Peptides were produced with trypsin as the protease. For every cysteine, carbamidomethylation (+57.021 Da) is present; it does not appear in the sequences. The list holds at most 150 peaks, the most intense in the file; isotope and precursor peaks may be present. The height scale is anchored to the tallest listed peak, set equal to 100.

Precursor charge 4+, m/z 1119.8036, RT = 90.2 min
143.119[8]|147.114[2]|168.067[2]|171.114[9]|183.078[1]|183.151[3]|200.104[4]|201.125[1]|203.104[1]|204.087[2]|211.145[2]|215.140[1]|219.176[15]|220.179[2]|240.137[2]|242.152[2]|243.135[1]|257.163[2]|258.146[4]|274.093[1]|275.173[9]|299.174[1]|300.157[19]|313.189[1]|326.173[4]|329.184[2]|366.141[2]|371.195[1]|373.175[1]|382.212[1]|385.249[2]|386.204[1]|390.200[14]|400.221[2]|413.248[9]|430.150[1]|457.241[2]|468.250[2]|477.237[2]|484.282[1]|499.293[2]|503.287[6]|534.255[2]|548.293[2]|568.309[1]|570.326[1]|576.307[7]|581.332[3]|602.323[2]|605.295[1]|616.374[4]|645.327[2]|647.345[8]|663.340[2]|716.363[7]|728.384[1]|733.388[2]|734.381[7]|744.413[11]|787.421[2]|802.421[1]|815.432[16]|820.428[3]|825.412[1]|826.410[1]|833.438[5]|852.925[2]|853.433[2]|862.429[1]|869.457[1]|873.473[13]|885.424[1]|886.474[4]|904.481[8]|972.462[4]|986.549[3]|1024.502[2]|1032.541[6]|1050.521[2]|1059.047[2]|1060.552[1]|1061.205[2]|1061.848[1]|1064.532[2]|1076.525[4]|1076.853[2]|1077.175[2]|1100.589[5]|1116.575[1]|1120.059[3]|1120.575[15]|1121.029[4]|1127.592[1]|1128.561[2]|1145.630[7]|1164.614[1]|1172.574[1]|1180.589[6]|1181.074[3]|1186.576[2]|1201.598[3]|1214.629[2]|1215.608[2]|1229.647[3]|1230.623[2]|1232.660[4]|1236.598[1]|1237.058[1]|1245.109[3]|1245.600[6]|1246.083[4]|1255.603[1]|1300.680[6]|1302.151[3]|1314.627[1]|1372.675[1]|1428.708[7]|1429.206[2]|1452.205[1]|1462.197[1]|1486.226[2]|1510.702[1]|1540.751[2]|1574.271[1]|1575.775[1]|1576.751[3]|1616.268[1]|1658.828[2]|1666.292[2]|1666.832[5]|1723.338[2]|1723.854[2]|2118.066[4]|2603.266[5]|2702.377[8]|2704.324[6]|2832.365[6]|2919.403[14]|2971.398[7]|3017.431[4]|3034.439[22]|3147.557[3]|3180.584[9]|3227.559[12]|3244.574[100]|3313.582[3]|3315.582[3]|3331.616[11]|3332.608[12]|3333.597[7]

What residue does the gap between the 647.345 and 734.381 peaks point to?
The residue mass of serine (S) is 87.032, which matches the gap of 87.036.

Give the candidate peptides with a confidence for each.
  AVEIYASVAQLSPLDSETLENEANNIKM(ox)EAENLEQLIDQK	very strong, 99%

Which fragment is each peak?
3244.574 y28; 3034.439 y26; 300.157 b3; 815.432 b8-H2O; 390.200 y3; 2919.403 y25; 873.473 y7; 3332.608 y29 M+1; 3227.559 y28-NH3; 3331.616 y29; 3180.584 y28-CH4SO; 275.173 y2; 171.114 b2; 413.248 b4; 647.345 b6; 904.481 b9; 143.119 a2; 1145.630 b11; 734.381 b7; 716.363 b7-H2O; 576.307 b5; 3333.597 y29 M+2; 2832.365 y24; 1032.541 b10; 503.287 y4; 1245.600 y21(2+) M+1; 1180.589 y20(2+); 1300.680 y11; 1100.589 y9; 833.438 b8; 1232.660 b12; 258.146 y2-NH3; 886.474 b9-H2O; 326.173 int(PLD); 616.374 y5; 200.104 int(AQ); 3017.431 y26-NH3; 986.549 y8; 3313.582 y29-H2O; 1245.109 y21(2+); 183.151 int(PL-CO); 3147.557 y27; 1576.751 y13; 1229.647 y10; 147.114 y1; 1666.292 y29(2+); 1059.047 y18(2+); 1050.521 y18-NH3(2+); 257.163 y2-H2O; 329.184 int(QLS); 477.237 int(EIYA); 242.152 int(QL); 852.925 y14(2+); 853.433 y14(2+) M+1; 211.145 int(PL); 400.221 int(AQLS); 385.249 a4; 313.189 int(AQL); 215.140 int(TL); 386.204 int(SVAQ); 299.174 int(VAQ); 484.282 int(LEQL); 1574.271 y27(2+); 243.135 int(EI); 1236.598 y21-NH3(2+); 371.195 int(LEQ); 373.175 y3-NH3; 201.125 int(LS)

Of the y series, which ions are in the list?
y1, y2, y3, y4, y5, y7, y8, y9, y10, y11, y13, y14, y18, y20, y21, y24, y25, y26, y27, y28 and y29.

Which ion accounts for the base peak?
The ion observed at m/z 3244.574 is y28. It represents the last 28 residues (PLDSETLENEANNIKMEAENLEQLIDQK), charge 1+.

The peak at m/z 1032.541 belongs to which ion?
Peak at m/z 1032.541, assigned b10: the first 10 residues (AVEIYASVAQ), charge 1+.

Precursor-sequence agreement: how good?
We calculate m/z 1119.8048, so the error is -1.1 ppm.